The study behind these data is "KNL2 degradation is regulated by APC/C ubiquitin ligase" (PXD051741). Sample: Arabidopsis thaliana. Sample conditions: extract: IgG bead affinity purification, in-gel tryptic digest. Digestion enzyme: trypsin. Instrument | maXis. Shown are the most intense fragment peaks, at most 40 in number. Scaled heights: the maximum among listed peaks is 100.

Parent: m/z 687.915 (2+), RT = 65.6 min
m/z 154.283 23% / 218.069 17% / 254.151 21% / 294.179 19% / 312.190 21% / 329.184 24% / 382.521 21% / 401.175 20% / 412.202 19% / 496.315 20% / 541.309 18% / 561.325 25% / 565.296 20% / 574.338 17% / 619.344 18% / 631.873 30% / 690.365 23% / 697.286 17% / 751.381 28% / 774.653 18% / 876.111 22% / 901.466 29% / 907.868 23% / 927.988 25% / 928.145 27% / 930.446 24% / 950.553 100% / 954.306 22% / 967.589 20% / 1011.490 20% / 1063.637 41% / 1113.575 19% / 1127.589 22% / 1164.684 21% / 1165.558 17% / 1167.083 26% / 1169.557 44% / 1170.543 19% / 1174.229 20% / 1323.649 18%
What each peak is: 561.325 [y5], 950.553 [y8], 1063.637 [y9], 1164.684 [y10], 312.190 [b3], 574.338 [y10-NH3^2], 294.179 [b3-H2O]
Top hit: LPTLYLLDSIVK
Confidence: high
Mods: none | Chemical formula: C66H111N13O18 | Explained intensity: 25% | Bonds covered: 4 of 11 | Observed mass: 1373.815 Da